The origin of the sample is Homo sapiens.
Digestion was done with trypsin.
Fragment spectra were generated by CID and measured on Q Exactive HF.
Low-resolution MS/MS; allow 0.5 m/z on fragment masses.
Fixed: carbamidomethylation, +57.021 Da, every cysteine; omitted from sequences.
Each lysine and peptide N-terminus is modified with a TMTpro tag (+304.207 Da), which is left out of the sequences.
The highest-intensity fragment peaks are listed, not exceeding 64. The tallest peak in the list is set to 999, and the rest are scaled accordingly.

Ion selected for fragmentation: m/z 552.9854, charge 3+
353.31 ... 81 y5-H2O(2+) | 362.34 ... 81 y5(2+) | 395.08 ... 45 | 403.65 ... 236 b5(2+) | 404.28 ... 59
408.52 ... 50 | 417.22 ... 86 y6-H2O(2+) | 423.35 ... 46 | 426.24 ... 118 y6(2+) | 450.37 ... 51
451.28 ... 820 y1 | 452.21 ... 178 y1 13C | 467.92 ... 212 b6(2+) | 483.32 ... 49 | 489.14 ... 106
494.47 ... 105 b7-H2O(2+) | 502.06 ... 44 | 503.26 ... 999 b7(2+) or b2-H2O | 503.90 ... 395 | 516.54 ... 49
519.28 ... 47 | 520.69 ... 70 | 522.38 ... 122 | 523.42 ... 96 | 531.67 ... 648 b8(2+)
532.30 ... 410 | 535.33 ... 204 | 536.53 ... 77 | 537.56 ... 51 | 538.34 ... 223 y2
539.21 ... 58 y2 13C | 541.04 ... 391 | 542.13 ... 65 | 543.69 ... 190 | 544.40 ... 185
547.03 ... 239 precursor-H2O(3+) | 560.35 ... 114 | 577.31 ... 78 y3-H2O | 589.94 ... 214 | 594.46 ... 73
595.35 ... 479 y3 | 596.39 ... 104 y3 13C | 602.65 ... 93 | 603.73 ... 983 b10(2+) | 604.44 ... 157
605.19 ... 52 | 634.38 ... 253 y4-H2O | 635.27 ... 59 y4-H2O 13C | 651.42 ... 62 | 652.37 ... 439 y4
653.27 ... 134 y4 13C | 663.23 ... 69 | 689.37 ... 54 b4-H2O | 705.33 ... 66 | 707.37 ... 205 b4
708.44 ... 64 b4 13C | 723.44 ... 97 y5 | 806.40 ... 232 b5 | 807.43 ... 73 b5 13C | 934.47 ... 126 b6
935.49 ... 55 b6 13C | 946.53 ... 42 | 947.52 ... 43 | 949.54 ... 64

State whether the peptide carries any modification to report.
No, none to report.

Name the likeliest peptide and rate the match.
ESSVVQAGGSK
Reliability: confident, 99%

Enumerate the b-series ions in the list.
b4, b5, b6, b8 and b10.